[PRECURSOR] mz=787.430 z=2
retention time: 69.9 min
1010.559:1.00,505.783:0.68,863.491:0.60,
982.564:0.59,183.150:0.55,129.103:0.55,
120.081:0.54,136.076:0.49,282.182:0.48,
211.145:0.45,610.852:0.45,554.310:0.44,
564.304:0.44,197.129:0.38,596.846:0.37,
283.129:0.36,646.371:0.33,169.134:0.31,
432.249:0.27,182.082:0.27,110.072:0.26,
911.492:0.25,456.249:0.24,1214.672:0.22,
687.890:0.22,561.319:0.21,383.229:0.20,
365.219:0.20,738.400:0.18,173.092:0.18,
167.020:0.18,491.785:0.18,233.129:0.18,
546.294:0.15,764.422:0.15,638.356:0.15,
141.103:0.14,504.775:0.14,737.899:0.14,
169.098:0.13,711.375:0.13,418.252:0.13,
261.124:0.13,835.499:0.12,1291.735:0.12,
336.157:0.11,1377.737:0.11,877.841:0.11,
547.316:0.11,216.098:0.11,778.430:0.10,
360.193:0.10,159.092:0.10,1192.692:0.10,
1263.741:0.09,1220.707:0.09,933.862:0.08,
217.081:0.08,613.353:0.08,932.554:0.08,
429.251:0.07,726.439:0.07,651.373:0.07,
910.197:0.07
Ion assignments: 110.072 (immonium H), 120.081 (immonium F), 136.076 (immonium Y), 169.134 (a2), 173.092 (internal AT), 182.082 (y1), 183.150 (internal PL-CO), 197.129 (b2), 211.145 (internal PL), 233.129 (internal PY-CO), 261.124 (internal PY), 282.182 (internal PLA), 283.129 (y2), 336.157 (y3-H2O), 360.193 (b3), 383.229 (internal PLAT), 429.251 (internal FPLA), 432.249 (b7++), 505.783 (b8++), 546.294 (y5-H2O), 554.310 (b9++), 564.304 (y5), 610.852 (b10++), 613.353 (b5), 646.371 (b11++), 651.373 (internal PRIHF), 687.890 (b12-H2O++), 711.375 (y6), 726.439 (b6), 737.899 (y12++), 738.400 (y12++ iso1), 764.422 (internal PYPRIH), 778.430 (precursor-H2O++), 835.499 (a7), 863.491 (b7), 982.564 (a8), 1010.559 (b8), 1214.672 (y10), 1220.707 (b10), 1263.741 (a11), 1291.735 (b11), 1377.737 (y11)
Proposed peptides:
1) VPYPRIHFPLATY (0.99)
Modified residues: none
Chemical formula: C78H112N18O17
Bonds covered: 11 of 12
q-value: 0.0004

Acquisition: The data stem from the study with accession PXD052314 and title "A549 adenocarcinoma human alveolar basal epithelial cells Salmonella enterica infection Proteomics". Organisms in this study: Escherichia coli and Homo sapiens. Conditions of this sample: strain: A549; material: cells. No protease was used to prepare these peptides. Peptides were fragmented with HCD and the spectra were recorded on Orbitrap Exploris 480.